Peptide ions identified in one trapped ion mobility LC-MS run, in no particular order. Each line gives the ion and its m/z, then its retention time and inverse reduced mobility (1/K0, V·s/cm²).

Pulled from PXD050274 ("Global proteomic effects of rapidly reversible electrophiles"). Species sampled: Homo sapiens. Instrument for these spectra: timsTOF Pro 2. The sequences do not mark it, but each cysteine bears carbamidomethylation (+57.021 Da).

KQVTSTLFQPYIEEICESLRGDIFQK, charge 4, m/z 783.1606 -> 1/K0 0.998, RT 50.3 min
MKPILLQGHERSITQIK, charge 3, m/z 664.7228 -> 1/K0 0.939, RT 25.4 min
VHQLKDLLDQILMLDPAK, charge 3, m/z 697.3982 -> 1/K0 0.875, RT 50.7 min
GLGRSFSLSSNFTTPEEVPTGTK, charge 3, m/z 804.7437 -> 1/K0 0.929, RT 34.2 min
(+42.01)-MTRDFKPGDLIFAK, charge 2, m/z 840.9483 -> 1/K0 1.093, RT 38.8 min
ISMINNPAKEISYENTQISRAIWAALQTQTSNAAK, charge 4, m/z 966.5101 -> 1/K0 1.137, RT 45.1 min
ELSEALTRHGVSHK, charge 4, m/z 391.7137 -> 1/K0 0.743, RT 17.7 min
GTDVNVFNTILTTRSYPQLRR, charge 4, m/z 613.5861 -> 1/K0 0.858, RT 38.1 min
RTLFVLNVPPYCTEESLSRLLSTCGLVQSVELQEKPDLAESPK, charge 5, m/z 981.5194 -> 1/K0 1.161, RT 48.2 min
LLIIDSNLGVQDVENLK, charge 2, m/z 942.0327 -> 1/K0 1.135, RT 42.6 min
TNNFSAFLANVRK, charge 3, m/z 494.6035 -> 1/K0 0.799, RT 34.1 min
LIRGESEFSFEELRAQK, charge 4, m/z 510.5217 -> 1/K0 0.818, RT 30.1 min
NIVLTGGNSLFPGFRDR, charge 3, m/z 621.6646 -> 1/K0 0.891, RT 47.5 min
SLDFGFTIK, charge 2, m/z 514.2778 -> 1/K0 0.831, RT 39.4 min
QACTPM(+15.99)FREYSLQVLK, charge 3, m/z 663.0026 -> 1/K0 0.880, RT 33.1 min
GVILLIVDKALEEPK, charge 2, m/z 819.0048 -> 1/K0 1.154, RT 44.6 min
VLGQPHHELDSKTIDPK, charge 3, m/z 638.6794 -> 1/K0 0.900, RT 19.6 min
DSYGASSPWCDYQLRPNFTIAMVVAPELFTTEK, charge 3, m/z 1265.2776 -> 1/K0 1.172, RT 53.9 min
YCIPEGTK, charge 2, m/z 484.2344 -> 1/K0 0.842, RT 21.6 min
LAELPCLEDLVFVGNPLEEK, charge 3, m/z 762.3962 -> 1/K0 0.999, RT 52.7 min
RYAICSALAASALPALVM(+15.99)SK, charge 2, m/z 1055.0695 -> 1/K0 1.227, RT 39.9 min
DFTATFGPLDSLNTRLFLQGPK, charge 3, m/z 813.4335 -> 1/K0 1.010, RT 48.4 min
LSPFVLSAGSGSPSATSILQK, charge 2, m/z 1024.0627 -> 1/K0 1.201, RT 40.4 min
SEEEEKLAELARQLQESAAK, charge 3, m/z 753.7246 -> 1/K0 1.007, RT 38.1 min
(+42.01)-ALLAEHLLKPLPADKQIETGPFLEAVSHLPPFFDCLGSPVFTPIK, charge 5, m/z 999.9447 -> 1/K0 1.163, RT 56.6 min
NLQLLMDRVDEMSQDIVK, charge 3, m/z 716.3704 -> 1/K0 0.939, RT 45.8 min
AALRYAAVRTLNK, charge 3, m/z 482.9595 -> 1/K0 0.805, RT 21.4 min
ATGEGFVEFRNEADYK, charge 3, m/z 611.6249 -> 1/K0 0.875, RT 28.5 min
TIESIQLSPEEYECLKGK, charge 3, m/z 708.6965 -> 1/K0 0.926, RT 33.1 min
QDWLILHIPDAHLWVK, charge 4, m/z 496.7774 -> 1/K0 0.823, RT 45.2 min
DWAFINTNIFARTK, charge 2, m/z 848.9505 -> 1/K0 1.139, RT 42.9 min
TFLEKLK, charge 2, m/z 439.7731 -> 1/K0 0.808, RT 24.8 min
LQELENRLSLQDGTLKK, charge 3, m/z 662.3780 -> 1/K0 0.920, RT 27.2 min
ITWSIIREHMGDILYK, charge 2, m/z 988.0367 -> 1/K0 1.201, RT 39.7 min
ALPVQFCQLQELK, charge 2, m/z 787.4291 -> 1/K0 1.059, RT 39.0 min
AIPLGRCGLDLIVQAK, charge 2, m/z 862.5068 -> 1/K0 1.177, RT 37.0 min
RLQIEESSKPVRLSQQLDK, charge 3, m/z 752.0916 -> 1/K0 0.960, RT 23.9 min
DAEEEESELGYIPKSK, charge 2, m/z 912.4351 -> 1/K0 1.122, RT 27.1 min
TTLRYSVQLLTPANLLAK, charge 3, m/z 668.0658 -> 1/K0 0.948, RT 41.4 min
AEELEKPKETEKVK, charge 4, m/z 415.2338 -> 1/K0 0.734, RT 14.3 min
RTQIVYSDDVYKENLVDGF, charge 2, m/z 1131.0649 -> 1/K0 1.239, RT 36.1 min
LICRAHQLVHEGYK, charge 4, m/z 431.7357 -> 1/K0 0.777, RT 17.9 min
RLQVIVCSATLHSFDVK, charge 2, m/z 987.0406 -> 1/K0 1.188, RT 32.6 min
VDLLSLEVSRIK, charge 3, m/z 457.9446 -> 1/K0 0.777, RT 37.3 min
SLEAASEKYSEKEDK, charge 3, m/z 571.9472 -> 1/K0 0.853, RT 16.9 min
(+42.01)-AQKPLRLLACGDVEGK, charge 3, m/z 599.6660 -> 1/K0 0.913, RT 30.7 min
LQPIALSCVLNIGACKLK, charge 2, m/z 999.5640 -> 1/K0 1.271, RT 42.6 min
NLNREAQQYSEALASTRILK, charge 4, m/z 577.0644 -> 1/K0 0.870, RT 32.8 min
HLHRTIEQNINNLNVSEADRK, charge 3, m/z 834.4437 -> 1/K0 1.027, RT 21.9 min
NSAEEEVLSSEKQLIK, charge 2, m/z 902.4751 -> 1/K0 1.198, RT 31.8 min
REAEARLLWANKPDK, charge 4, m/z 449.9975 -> 1/K0 0.795, RT 22.0 min
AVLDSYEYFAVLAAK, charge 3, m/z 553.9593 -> 1/K0 0.831, RT 45.2 min
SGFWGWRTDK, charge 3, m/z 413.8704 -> 1/K0 0.737, RT 30.9 min
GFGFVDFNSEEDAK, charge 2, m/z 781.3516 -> 1/K0 1.029, RT 37.5 min
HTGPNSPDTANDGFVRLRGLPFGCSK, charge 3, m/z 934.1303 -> 1/K0 1.022, RT 32.0 min
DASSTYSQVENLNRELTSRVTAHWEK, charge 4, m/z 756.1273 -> 1/K0 0.966, RT 38.2 min
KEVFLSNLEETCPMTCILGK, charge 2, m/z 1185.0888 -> 1/K0 1.255, RT 41.2 min